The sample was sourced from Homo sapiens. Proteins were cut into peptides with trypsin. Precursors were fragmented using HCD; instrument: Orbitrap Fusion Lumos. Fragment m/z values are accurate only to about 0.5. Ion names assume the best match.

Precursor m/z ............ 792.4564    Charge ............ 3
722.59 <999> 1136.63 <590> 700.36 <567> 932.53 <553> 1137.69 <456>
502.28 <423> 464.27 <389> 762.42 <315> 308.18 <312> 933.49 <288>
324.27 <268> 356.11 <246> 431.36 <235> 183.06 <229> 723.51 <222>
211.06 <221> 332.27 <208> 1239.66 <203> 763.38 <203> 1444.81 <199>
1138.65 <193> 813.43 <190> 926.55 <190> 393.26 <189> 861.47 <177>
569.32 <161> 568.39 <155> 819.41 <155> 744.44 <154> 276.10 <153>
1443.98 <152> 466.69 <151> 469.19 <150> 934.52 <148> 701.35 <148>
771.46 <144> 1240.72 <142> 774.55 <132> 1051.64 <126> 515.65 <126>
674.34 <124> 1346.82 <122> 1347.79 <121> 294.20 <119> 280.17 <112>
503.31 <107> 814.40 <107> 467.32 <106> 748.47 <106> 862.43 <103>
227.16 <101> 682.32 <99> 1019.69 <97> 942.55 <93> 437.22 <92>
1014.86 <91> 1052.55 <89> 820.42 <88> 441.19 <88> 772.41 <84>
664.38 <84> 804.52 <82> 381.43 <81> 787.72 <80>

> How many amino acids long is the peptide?
It contains 22 residues.

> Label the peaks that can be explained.
m/z 722.59: y13^2+
m/z 1136.63: y10
m/z 700.36: y6
m/z 932.53: b9
m/z 1137.69: y10 iso1
m/z 502.28: y4
m/z 762.42: b7
m/z 933.49: b9 iso1
m/z 356.11: b3
m/z 1239.66: b12
m/z 763.38: b7 iso1
m/z 813.43: y7
m/z 926.55: y8
m/z 861.47: b8
m/z 744.44: b7-H2O
m/z 276.10: y2
m/z 1443.98: y13
m/z 469.19: b4
m/z 701.35: y6 iso1
m/z 1240.72: b12 iso1
m/z 1346.82: y12
m/z 1347.79: y12 iso1
m/z 503.31: y4 iso1
m/z 814.40: y7 iso1
m/z 862.43: b8 iso1
m/z 227.16: b2
m/z 682.32: y6-H2O
m/z 441.19: a4

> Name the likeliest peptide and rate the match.
PEEIPPVVAPPIPLLLPTPEEK
ID confidence: near certain, 99%
Alternatives: none

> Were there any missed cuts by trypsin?
There are none.